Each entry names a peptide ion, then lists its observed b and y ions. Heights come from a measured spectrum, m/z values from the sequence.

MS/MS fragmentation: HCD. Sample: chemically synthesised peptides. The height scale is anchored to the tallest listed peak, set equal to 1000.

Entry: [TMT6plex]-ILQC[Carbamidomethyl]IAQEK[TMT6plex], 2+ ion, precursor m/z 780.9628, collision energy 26
343.254 <930> "b1"
376.276 <570> "y1"
456.338 <550> "b2"
505.318 <240> "y2"
584.397 <470> "b3"
633.377 <340> "y3"
704.414 <590> "y4"
744.428 <290> "b4"
817.498 <260> "y5"
857.512 <370> "b5"
928.549 <300> "b6"
977.529 <520> "y6"
1056.607 <220> "b7"
1105.587 <640> "y7"
1185.650 <390> "b8"
1218.671 <1000> "y8"

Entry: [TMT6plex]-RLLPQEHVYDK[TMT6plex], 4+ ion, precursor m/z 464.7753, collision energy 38
193.639 <30> "b1^2+"
306.723 <40> "b3^2+"
327.687 <20> "y3^2+"
355.250 <40> "b4^2+"
368.556 <220> "b7^3+"
376.276 <470> "y1"
386.271 <20> "b1"
401.578 <10> "b8^3+"
419.279 <260> "b5^2+"
483.800 <1000> "b6^2+"
491.303 <480> "y2"
494.275 <10> "b10^3+"
552.330 <570> "b7^2+"
601.864 <30> "b8^2+"
612.439 <40> "b3"
622.827 <20> "y8^2+"
654.366 <570> "y3"
753.434 <70> "y4"
837.551 <40> "b5"
966.593 <140> "b6"

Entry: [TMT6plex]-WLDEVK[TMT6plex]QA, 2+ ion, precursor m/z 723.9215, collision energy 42
416.250 <800> "b1"
529.334 <280> "b2"
575.371 <520> "y3"
615.368 <130> "b6^2+"
644.361 <1000> "b3"
674.440 <250> "y4"
679.398 <30> "b7^2+"
773.403 <740> "b4"
803.482 <310> "y5"
872.472 <300> "b5"
918.509 <210> "y6"
1031.593 <200> "y7"

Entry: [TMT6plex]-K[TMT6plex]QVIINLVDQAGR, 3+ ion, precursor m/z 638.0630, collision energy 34
175.119 <90> "y1"
232.140 <20> "y2"
294.218 <100> "b1^2+"
303.178 <40> "y3"
358.247 <280> "b2^2+"
407.781 <810> "b3^2+"
431.236 <650> "y4"
464.323 <1000> "b4^2+"
520.865 <560> "b5^2+"
546.263 <160> "y5"
577.887 <720> "b6^2+"
587.428 <40> "b1"
634.429 <650> "b7^2+"
645.331 <290> "y6"
683.963 <160> "b8^2+"
715.487 <20> "b2"
741.476 <560> "b9^2+"
758.416 <110> "y7"
805.506 <60> "b10^2+"
814.555 <40> "b3"
841.024 <30> "b11^2+"
869.535 <60> "b12^2+"
872.458 <270> "y8"
927.639 <50> "b4"
985.543 <210> "y9"
1040.723 <20> "b5"
1098.627 <110> "y10"
1154.766 <20> "b6"
1197.695 <20> "y11"

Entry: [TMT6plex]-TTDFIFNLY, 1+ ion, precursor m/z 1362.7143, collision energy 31
331.218 <90> "b1"
432.266 <60> "b2"
547.292 <1000> "b3"
694.361 <940> "b4"
807.445 <770> "b5"
954.513 <430> "b6"
1068.556 <590> "b7"
1181.640 <210> "b8"

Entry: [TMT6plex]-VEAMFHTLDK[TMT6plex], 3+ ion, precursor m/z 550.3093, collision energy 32
329.239 <30> "b1"
376.276 <330> "y1"
421.750 <190> "y5^2+"
458.281 <60> "b2"
472.747 <390> "b6^2+"
491.303 <490> "y2"
495.285 <30> "y6^2+"
523.271 <400> "b7^2+"
529.318 <210> "b3"
579.813 <30> "b8^2+"
596.323 <10> "y8^2+"
604.387 <660> "y3"
637.326 <90> "b9^2+"
660.359 <610> "b4"
660.845 <20> "y9^2+"
705.434 <840> "y4"
807.427 <1000> "b5"
842.493 <90> "y5"
944.486 <30> "b6"
989.562 <10> "y6"

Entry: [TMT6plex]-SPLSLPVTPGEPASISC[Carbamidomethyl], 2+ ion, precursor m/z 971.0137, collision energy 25
179.048 <80> "y1"
266.081 <290> "y2"
317.202 <40> "b1"
379.165 <50> "y3"
466.197 <60> "y4"
527.339 <50> "b3"
614.371 <120> "b4"
634.286 <690> "y6"
727.455 <830> "b5"
763.329 <20> "y7"
824.508 <20> "b6"
917.403 <680> "y9"
923.576 <500> "b7"
1018.451 <270> "y10"
1024.624 <1000> "b8"
1178.698 <10> "b10"
1214.572 <200> "y12"
1307.741 <380> "b11"
1475.831 <20> "b13"
1562.863 <20> "b14"
1675.947 <20> "b15"

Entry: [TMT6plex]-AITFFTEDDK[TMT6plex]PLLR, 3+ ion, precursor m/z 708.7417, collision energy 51
175.119 <630> "y1"
288.203 <80> "y2"
301.207 <1000> "b1"
401.287 <30> "y3"
414.291 <520> "b2"
428.303 <60> "y5^2+"
485.816 <20> "y6^2+"
498.340 <270> "y4"
515.339 <510> "b3"
662.407 <170> "b4"
809.476 <40> "b5"
855.598 <100> "y5"
910.524 <10> "b6"
970.625 <30> "y6"